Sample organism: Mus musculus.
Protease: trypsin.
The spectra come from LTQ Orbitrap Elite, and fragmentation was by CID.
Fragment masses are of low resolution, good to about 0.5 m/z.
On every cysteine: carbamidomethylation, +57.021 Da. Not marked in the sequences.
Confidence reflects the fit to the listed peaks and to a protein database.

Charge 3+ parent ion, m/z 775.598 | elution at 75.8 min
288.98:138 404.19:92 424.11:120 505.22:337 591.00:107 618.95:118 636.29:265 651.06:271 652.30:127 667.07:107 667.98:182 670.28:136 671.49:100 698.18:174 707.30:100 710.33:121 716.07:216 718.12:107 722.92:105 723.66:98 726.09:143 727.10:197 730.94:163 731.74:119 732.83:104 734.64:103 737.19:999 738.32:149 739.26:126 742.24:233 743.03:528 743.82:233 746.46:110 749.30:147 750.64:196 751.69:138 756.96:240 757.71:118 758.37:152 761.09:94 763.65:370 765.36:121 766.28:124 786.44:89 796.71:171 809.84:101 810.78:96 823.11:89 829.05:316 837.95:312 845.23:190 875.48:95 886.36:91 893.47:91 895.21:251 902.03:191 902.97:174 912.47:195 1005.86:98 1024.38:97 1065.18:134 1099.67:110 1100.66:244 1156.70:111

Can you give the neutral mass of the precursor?
2323.772 Da = 3 × (m/z − 1.00728).

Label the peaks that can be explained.
mz,ion
288.98,y2
404.19,y3
424.11,b4-H3PO4
505.22,y4
636.29,y5
651.06,b5
716.07,y11^2+ or b11^2+
743.03,p-H3PO4^3+
765.36,y6
766.28,b6
829.05,y13-H2O^2+
837.95,y13^2+
845.23,b13^2+
895.21,b7
912.47,b15-H3PO4^2+
1024.38,b8

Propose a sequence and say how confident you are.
{"(-17.03)-QGS(+79.97)WEDEEDYEEEMTDNR": 0.99}

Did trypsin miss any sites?
None were missed.

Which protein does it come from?
Voltage-dependent L-type calcium channel subunit beta-1 (Cacnb1, Q8R3Z5), residues 545 to 562.

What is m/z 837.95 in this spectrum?
That's y13^2+ at m/z 837.95, in other words the last 13 residues (DEEDYEEEMTDNR), charge 2+.

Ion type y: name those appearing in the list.
y2, y3, y4, y5, y6 and y13.